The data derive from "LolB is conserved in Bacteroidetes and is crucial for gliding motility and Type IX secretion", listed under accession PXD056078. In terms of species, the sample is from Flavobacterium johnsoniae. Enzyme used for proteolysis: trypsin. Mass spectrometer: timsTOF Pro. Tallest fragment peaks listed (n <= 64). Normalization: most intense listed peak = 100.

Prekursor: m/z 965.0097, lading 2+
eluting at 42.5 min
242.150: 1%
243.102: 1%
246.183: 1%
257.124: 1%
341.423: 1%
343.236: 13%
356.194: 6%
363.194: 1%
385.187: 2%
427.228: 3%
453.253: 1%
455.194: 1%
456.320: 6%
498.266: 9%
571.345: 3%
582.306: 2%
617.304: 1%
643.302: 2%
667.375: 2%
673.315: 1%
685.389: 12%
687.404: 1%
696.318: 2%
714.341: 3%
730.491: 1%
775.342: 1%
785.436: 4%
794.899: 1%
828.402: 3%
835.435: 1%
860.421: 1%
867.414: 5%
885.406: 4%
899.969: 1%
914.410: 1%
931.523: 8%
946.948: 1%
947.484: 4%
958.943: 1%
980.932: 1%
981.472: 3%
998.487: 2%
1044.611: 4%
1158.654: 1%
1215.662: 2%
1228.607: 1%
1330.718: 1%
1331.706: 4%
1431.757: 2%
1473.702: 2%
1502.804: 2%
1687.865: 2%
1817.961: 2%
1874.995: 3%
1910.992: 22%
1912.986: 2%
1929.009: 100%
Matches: {"IQNAATDGNIFVNDIPVK": 0.99}
Chemical formula: C85H137N23O28
Calculated monoisotopic mass: 1928.0003 Da
Error: +2.3 ppm
Bonds covered: 14 of 17
Neutral mass: 1928.005 Da
Interpreted peaks: 242.150 b2, 246.183 y2, 257.124 int. NAA, 343.236 y3, 356.194 b3, 427.228 b4, 456.320 y4, 498.266 b5, 571.345 y5, 667.375 y6-H2O, 685.389 y6, 714.341 b7, 835.435 y16-H2O²⁺, 885.406 b9, 899.969 y17-NH3²⁺, 931.523 y8, 981.472 b10-NH3, 998.487 b10, 1044.611 y9, 1158.654 y10, 1215.662 y11, 1330.718 y12, 1431.757 y13, 1473.702 b14, 1502.804 y14, 1687.865 y16, 1929.009 parent